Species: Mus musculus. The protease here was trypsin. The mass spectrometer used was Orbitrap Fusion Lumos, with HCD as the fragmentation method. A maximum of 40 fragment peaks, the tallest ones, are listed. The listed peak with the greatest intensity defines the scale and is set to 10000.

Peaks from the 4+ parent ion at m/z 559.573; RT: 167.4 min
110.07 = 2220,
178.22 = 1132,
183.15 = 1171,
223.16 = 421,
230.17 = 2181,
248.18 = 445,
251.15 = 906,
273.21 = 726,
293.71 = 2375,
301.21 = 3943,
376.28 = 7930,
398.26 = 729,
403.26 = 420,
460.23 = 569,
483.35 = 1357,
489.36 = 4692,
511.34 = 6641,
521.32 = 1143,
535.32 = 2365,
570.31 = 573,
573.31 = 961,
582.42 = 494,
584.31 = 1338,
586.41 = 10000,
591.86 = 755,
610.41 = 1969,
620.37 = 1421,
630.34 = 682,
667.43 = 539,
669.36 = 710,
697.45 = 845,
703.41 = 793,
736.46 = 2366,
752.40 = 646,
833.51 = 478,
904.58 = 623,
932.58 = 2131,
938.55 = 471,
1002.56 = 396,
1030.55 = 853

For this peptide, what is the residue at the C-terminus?
K = lysine.

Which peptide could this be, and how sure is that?
1. [TMT6plex]-APLVGS[Phospho]PVHLGPSQPLK[TMT6plex] (99%)

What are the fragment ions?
{"imm(H)": 110.07, "internal-HL-CO": 223.16, "tag ion": 230.17, "internal-HL": 251.15, "a1": 273.21, "y3 2+": 293.71, "b1": 301.21, "y1": 376.28, "b2": 398.26, "a3": 483.35, "y2": 489.36, "b3": 511.34, "b9-H3PO4 2+": 535.32, "a4": 582.42, "b9 2+": 584.31, "y3": 586.41, "b10-H3PO4 2+": 591.86, "b4": 610.41, "b11-H3PO4 2+": 620.37, "b5": 667.43, "b11 2+": 669.36, "y4-NH3": 697.45, "b6-H3PO4": 736.46, "b13-H2O 2+": 752.40, "b7-H3PO4": 833.51, "b8-H3PO4": 932.58, "y7-NH3": 938.55, "a8": 1002.56, "b8": 1030.55}

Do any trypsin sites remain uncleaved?
Zero missed sites.

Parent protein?
Nestin (Nes, Q6P5H2), residues 1832 to 1848.

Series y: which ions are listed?
y1, y2 and y3.